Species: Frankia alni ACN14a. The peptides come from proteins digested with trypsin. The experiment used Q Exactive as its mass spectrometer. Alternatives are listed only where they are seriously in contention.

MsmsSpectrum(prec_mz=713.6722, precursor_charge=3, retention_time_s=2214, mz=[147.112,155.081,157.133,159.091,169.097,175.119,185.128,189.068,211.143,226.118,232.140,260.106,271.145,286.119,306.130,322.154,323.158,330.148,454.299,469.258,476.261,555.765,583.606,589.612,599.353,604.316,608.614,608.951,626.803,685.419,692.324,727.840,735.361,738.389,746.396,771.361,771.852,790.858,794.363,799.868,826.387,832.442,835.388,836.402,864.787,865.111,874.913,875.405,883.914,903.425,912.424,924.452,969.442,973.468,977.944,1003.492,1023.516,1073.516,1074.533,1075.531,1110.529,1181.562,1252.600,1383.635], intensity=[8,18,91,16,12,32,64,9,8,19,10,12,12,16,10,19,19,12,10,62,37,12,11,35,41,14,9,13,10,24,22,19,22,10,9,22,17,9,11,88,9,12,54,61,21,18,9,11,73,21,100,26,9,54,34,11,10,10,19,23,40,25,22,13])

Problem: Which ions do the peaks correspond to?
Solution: {"y1+ +R": 175.119, "y2+ +G": 232.140, "y4+ +PF": 476.261, "y5+ +Q": 604.316, "y6+ +M": 735.361, "y7+ +T": 836.402, "y8+ +H": 973.468, "y9+ +H": 1110.529, "y9++": 555.765, "y10+ +A": 1181.562, "y11+ +A": 1252.600, "y11++": 626.803, "y12+ +M": 1383.635, "y12++": 692.324, "y13++ +A": 727.840, "y14++ +S": 771.361, "y15++ +G": 799.868, "y16++ +A": 835.388, "y17++ +P": 883.914, "y18++ +G": 912.424, "y18+++": 608.614, "y19++ +M": 977.944, "b2+ +AL": 185.128, "y15-H2O++": 790.858, "y16-H2O++": 826.387, "y17-H2O++": 874.913, "y17-NH3++": 875.405, "y18-H2O++": 903.425, "a2+": 157.133, "int. GP": 155.081, "int. PA": 169.097, "int. MG": 189.068, "int. QP": 226.118, "int. MQ": 260.106, "int. MGP": 286.119, "y18+++ 13C": 608.951}

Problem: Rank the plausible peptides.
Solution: ALMGPAGSAMAAHHTMQPFGR - firm